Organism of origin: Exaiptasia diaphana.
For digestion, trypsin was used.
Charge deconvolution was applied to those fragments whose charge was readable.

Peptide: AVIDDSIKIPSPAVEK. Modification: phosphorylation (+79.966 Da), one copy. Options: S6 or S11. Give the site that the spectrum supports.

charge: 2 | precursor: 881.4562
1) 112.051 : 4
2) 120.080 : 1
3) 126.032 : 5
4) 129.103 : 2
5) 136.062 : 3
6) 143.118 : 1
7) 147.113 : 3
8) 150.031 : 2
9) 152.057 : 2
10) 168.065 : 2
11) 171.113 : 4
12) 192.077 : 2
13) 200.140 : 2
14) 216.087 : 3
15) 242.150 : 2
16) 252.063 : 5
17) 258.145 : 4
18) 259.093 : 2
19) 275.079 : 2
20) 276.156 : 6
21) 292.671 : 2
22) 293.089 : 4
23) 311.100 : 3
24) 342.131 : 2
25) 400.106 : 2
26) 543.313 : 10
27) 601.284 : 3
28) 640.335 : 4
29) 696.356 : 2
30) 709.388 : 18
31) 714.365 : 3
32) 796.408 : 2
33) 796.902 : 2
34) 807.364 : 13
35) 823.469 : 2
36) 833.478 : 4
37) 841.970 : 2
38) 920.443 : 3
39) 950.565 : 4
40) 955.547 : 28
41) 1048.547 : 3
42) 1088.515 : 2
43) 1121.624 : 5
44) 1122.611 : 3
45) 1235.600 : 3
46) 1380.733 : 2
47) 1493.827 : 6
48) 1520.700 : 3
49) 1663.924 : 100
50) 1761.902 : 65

Judged by b6 at 601.284, y7 at 807.364 and b9 at 955.547, the fit is to S11 and not to S6. It is on S11, making the peptide AVIDDSIKIPS[Phospho]PAVEK.

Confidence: very strong
Assignments:
- y1 +K, 147.113
- y2 +E, 276.156
- y5 +PAV, 543.313
- y7 +PS[Phospho], 807.364
- y8 +I, 920.443
- y9 +K, 1048.547
- y14^2+, 796.408
- b2 +AV, 171.113
- b6, 601.284
- b7 +I, 714.365
- b9 +KI, 955.547
- y1-18, 129.103
- y2-18, 258.145
- y7-98, 709.388
- y9-98, 950.565
- y13-98, 1380.733
- y14-98, 1493.827
- b7-18, 696.356
- b11-98, 1121.624
- a2, 143.118
- p, 1761.902
- y14^2+ isotope, 796.902